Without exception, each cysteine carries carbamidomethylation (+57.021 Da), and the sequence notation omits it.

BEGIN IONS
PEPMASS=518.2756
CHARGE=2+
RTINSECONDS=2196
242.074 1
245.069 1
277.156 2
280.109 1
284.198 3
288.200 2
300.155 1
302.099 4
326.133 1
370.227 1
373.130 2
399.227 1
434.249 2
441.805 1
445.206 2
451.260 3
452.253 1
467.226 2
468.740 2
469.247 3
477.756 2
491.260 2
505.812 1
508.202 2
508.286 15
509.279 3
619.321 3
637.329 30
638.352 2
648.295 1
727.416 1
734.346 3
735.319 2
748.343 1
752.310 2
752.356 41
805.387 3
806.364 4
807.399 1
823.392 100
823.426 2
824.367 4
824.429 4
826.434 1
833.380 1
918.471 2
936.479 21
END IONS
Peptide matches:
1. VLADEGYIR	0.99
Chemical formula: C46H74N12O15 | Calculated monoisotopic mass: 1034.5397 Da | Explained intensity: 85% | Backbone bonds with an ion: 7 of 8 | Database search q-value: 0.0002 | From protein: Small ribosomal subunit protein uS8 (rpsH, B8H4E8) | Protein's organism: Caulobacter vibrioides | Measured neutral mass: 1034.537 Da | Peptide ends: one end was not made by the enzyme | Order not shown by the fragments: I8-R9
Explained peaks:
* 288.20 = y2
* 451.26 = y3
* 508.29 = y4
* 637.33 = y5
* 752.36 = y6
* 823.39 = y7
* 936.48 = y8
* 468.74 = y8^2
* 284.20 = b3
* 399.23 = b4
* 748.34 = b7
* 491.26 = y4-NH3
* 619.32 = y5-H2O
* 734.35 = y6-H2O
* 735.32 = y6-NH3
* 805.39 = y7-H2O
* 806.36 = y7-NH3
* 918.47 = y8-H2O
* 509.28 = precursor-H2O^2
* 277.16 = int YI
* 300.16 = int LAD
* 302.10 = int DEG

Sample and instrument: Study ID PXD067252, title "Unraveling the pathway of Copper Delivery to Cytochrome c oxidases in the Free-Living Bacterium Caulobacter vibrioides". Origin (species): Caulobacter vibrioides NA1000. Recorded for this sample: strain: NA1000; material: whole cells. Protein cleavage by trypsin. The measurements were made on timsTOF Pro.